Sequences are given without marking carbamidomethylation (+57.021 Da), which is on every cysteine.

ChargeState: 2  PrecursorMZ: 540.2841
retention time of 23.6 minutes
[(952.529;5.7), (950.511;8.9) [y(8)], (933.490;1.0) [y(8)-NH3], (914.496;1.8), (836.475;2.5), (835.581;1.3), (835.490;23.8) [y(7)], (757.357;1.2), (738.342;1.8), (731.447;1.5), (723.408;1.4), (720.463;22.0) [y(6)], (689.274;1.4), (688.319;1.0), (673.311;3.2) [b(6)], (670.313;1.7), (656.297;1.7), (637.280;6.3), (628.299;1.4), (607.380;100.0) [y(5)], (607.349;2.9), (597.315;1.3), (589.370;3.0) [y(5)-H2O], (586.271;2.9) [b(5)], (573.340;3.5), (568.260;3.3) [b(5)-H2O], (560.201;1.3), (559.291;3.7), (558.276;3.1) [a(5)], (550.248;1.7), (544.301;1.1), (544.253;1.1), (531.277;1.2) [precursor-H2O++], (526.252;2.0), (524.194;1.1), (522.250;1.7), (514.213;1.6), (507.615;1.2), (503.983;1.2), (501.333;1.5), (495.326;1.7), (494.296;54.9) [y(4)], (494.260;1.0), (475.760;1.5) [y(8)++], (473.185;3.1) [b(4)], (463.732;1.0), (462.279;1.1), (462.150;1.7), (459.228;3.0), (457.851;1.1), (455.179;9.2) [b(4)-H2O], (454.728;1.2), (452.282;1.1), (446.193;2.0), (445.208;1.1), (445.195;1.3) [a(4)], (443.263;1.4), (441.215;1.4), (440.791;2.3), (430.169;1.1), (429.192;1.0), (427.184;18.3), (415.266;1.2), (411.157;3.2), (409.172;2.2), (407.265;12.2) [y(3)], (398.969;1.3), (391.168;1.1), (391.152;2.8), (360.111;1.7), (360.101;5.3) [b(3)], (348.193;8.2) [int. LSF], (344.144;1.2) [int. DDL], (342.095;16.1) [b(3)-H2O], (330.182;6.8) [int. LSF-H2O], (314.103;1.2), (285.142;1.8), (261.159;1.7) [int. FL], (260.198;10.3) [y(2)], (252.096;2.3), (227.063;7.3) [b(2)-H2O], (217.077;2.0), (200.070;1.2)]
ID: EDDLLSFLK, 99%
Elemental formula: C49H78N10O17; Calculated mass: 1078.5546 Da; Precursor error: -0.9 ppm; Intensity explained: 72%; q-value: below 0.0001; Organism: Akkermansia muciniphila; Neutral mass: 1078.554 Da

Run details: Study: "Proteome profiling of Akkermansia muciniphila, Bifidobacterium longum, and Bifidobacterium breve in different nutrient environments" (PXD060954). The biological source of the sample is Akkermansia muciniphila ATCC BAA-835. Recorded for this sample: strain: ATCC BAA-835; treatment: monoculture; medium: BHI base medium; material: cell pellet; time: 24 h. Digestion of the proteins employed trypsin. Measurements were performed with timsTOF Pro as the instrument.